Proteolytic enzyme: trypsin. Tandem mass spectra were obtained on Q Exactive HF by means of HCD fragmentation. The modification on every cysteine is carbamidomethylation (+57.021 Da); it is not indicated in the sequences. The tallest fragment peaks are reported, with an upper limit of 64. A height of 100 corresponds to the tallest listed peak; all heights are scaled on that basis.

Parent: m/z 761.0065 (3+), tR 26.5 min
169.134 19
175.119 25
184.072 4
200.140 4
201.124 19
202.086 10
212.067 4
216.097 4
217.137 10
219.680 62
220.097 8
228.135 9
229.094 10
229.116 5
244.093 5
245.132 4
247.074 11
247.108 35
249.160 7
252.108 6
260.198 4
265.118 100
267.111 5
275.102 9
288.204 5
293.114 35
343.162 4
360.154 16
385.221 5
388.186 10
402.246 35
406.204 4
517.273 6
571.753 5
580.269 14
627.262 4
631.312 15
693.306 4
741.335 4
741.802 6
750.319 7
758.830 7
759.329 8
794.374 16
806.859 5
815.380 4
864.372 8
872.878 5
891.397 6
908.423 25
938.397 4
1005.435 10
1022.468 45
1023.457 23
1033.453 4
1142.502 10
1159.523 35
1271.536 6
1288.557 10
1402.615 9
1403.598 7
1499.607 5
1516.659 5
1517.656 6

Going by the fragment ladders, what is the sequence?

Precursor: m/z 761.0065; charge: 3+; neutral mass: 2279.998 Da.

y series, C-terminal residue first, counted from water plus a proton (19.018):
y1 175.119: +156.101 = R
y2 288.204: +113.085 = L/I
y3 402.246: +114.042 = N
y4 517.273: +115.027 = D
y5 631.312: +114.039 = N
y6 794.374: +163.062 = Y
y7 908.423: +114.049 = N
y8 1022.468: +114.045 = N
y9 1159.523: +137.055 = H
y10 1288.557: +129.034 = E
y11 1402.615: +114.058 = N
y12 1516.659: +114.044 = N
Last y ion to whole peptide (MH+): 764.35 = an unread stretch

Stepping through the b ions from the N-terminus, beginning from a proton (1.007):
b2 293.114: +292.107 = a gap consistent with E + Y
b3 406.204: +113.090 = L/I

Between the cleavages of b 406.204 and y 1516.659, by the precursor mass: 359.15 = an unread stretch

That gives <gap 292.107>L<gap 359.15>NNEHNNYNDNLR; these steps do not settle the rest. Read L as L or I.

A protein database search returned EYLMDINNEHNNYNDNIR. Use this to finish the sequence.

- EY: calculated 292.106, observed 292.107
- MDI: calculated 359.151, observed 359.15
The whole peptide comes to 2279.987 Da, against 2279.998 measured.

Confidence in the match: almost certain
Annotated peaks:
175.12 → y1 +R
288.20 → y2 +I
402.25 → y3 +N
517.27 → y4 +D
631.31 → y5 +N
794.37 → y6 +Y
908.42 → y7 +N
1022.47 → y8 +N
1159.52 → y9 +H
580.27 → y9++
1288.56 → y10 +E
1402.62 → y11 +N
1516.66 → y12 +N
758.83 → y12++
815.38 → y13++ +I
872.88 → y14++ +D
938.40 → y15++ +M
293.11 → b2 +EY
406.20 → b3 +L
385.22 → y3-NH3
891.40 → y7-NH3
1005.44 → y8-NH3
1142.50 → y9-NH3
571.75 → y9-NH3++
1271.54 → y10-NH3
693.31 → y11-NH3++
1499.61 → y12-NH3
750.32 → y12-NH3++
806.86 → y13-NH3++
864.37 → y14-NH3++
275.10 → b2-H2O
388.19 → b3-H2O
265.12 → a2
200.14 → internal-IN-CO
216.10 → internal-NE-CO
217.14 → internal-LM-CO
228.14 → internal-IN
229.09 → internal-NN
244.09 → internal-NE
245.13 → internal-LM
247.07 → internal-MD
252.11 → internal-HN
267.11 → internal-EH
343.16 → internal-DIN
759.33 → y12++ isotope
1517.66 → y12 isotope